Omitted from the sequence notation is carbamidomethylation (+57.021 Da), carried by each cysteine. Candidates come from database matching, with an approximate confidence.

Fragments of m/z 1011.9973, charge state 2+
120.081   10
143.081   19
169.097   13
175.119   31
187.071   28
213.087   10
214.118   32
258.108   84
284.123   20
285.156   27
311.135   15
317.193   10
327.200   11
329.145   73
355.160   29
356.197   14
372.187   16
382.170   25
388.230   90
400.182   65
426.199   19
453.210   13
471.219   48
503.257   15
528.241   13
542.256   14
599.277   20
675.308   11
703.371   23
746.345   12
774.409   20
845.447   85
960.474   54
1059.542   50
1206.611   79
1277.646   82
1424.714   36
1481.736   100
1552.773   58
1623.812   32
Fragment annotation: y1 +R 175.12 | y3 +AA 317.19 | y4 +A 388.23 | y5 +D 503.26 | y7 +SL 703.37 | y8 +A 774.41 | y9 +A 845.45 | y10 +D 960.47 | y11 +V 1059.54 | y12 +F 1206.61 | y13 +A 1277.65 | y14 +F 1424.71 | y15 +G 1481.74 | y16 +A 1552.77 | y17 +A 1623.81 | b2 +DA 187.07 | b3 +A 258.11 | b4 +A 329.15 | b5 +A 400.18 | b6 +A 471.22 | b7 +A 542.26 | b8 +G 599.28 | b9 +F 746.35 | b4-H2O 311.14 | b5-H2O 382.17 | b6-H2O 453.21 | a5 372.19 | internal-AA 143.08 | internal-AAA 214.12 | internal-AAAA 285.16 | F immonium 120.08
Best candidate: DAAAAAAGFAFVDAASLDAAAR - secure
PTMs: none; Precursor error: -0.3 ppm; Matched intensity: 90%; Bonds covered: 18 of 21; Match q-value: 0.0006; Neutral mass: 2021.980 Da

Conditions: The study's record names Spodoptera frugiperda and Trichoplusia ni. The sample: strain: Sf21; material: cells; extract: tryptic peptides, high pH reversed-phase prefractionated; method: MaxQuant Andromeda peak list, HCD FTMS. Proteins were subjected to digestion with trypsin. Where isotope peaks gave a fragment's charge, it was converted to its singly charged m/z.